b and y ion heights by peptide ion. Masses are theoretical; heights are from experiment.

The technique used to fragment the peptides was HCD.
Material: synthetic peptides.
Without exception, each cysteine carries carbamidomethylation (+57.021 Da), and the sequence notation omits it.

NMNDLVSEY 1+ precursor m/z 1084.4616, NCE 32
182.081	40	y1
246.091	619	b2
360.134	180	b3
398.156	60	y3
475.161	999	b4
588.245	280	b5
687.313	80	b6

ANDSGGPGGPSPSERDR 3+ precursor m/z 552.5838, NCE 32
175.119	130	y1
186.087	220	b2
301.114	110	b3
380.191	30	y6²⁺
388.146	30	b4
446.247	10	y3
472.233	100	y8²⁺
500.744	110	y9²⁺
529.255	130	y10²⁺
577.781	669	y11²⁺
606.292	420	y12²⁺
634.803	999	y13²⁺
678.319	909	y14²⁺
735.832	869	y15²⁺
741.316	30	b16²⁺
759.374	10	y6
792.854	70	y16²⁺

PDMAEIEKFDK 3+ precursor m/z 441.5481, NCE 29
147.113	999	y1
213.087	709	b2
262.140	300	y2
269.155	100	y4²⁺
344.127	340	b3
390.219	130	y6²⁺
409.208	480	y3
415.165	410	b4
490.258	400	y8²⁺
537.303	430	y4
544.207	629	b5
555.779	170	y9²⁺
588.766	120	b10²⁺
613.292	889	y10²⁺
666.346	679	y5
779.430	450	y6
908.472	460	y7
979.509	440	y8

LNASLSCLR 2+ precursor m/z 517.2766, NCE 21
175.119	150	y1
228.134	739	b2
299.171	280	b3
386.203	140	b4
403.713	130	y7²⁺
448.234	140	y3
460.735	310	y8²⁺
499.287	90	b5
535.266	769	y4
648.350	450	y5
735.382	509	y6
806.419	999	y7
920.462	310	y8

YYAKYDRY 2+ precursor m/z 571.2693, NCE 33
182.081	80	y1
327.134	230	b2
338.182	130	y2
372.687	130	y5²⁺
398.171	30	b3
408.206	200	y6²⁺
453.209	130	y3
480.732	20	b7²⁺
489.738	400	y7²⁺
526.266	20	b4
616.273	470	y4
744.367	380	y5
815.405	999	y6
978.468	180	y7

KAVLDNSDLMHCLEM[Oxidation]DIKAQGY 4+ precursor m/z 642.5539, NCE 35
182.081	999	y1
200.139	120	b2
239.103	370	y2
299.208	120	b3
367.161	30	y3
412.292	100	b4
422.214	40	b8²⁺
438.198	10	y4
527.319	150	b5
566.293	230	y5
612.806	50	b11²⁺
641.362	50	b6
692.821	130	b12²⁺
734.352	30	b19³⁺
740.832	40	y12²⁺
749.363	120	b13²⁺
777.038	10	b20³⁺
794.404	60	y7
806.352	20	y13²⁺
813.884	120	b14²⁺
843.421	80	b8
887.402	20	b15²⁺
941.440	20	y8
944.916	150	b16²⁺
956.505	40	b9
1001.458	70	b17²⁺
1087.545	40	b10
1224.604	10	b11

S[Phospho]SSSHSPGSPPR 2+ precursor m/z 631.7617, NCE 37
175.119	50	y1
272.172	20	y2
369.224	140	y3
417.714	60	y8²⁺
456.257	30	y4
461.230	30	y9²⁺
504.746	20	y10²⁺
513.278	50	y5
548.263	20	y11²⁺
566.161	10	b5
610.331	999	y6
653.193	10	b6
697.363	559	y7
834.422	90	y8
921.454	70	y9
1008.486	10	y10

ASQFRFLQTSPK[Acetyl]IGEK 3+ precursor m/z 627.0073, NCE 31
147.113	70	y1
159.076	120	b2
276.155	20	y2
287.135	30	b3
333.177	180	y3
357.213	270	y6²⁺
369.190	20	b6²⁺
400.729	70	y7²⁺
425.732	30	b7²⁺
446.261	240	y4
489.761	40	b8²⁺
540.285	30	b9²⁺
590.305	110	b5
616.366	80	y5
713.419	999	y6
723.409	100	y12²⁺
737.373	140	b6
796.943	350	y13²⁺
800.451	280	y7
850.457	270	b7
860.973	270	y14²⁺
901.499	370	y8
904.489	100	y15²⁺
978.516	170	b8
1029.557	70	y9
1079.563	30	b9
1166.595	30	b10

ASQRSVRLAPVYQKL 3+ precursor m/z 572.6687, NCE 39
132.102	45	y1
159.076	34	b2
222.122	56	b4²⁺
260.197	247	y2
393.222	146	b7²⁺
443.236	45	b4
449.764	56	b8²⁺
485.283	438	b9²⁺
533.809	202	b10²⁺
583.344	999	b11²⁺
629.337	34	b6
664.875	539	b12²⁺
728.905	337	b13²⁺
785.438	11	b7
792.952	45	b14²⁺
1066.612	22	b10
1165.680	34	b11
1328.743	22	b12

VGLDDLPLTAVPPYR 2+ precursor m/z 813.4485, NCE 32
157.097	20	b2
175.119	20	y1
270.181	20	b3
385.208	70	b4
435.235	30	y3
500.235	100	b5
507.293	20	y9²⁺
532.288	490	y4
613.319	50	b6
631.356	70	y5
702.393	80	y6
803.441	110	y7
916.525	40	y8
1013.578	999	y9
1126.662	60	y10
1241.689	50	y11
1356.716	50	y12

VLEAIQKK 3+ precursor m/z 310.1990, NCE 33
147.113	683	y1
213.160	168	b2
258.679	74	y4²⁺
275.208	999	y2
294.197	63	y5²⁺
342.202	95	b3
403.266	484	y3
516.350	389	y4
587.388	641	y5
716.430	410	y6

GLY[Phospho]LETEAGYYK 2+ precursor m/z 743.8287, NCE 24
147.113	90	y1
171.113	190	b2
310.176	200	y2
414.142	999	b3
473.239	80	y3
527.227	340	b4
530.261	230	y4
601.298	300	y5
656.269	250	b5
658.776	70	y10²⁺
715.318	100	y11²⁺
730.341	260	y6
757.317	90	b6
831.388	679	y7
886.359	80	b7
957.396	60	b8
960.431	689	y8
1014.418	30	b9
1073.515	649	y9
1177.481	60	b10
1316.545	539	y10
1340.545	30	b11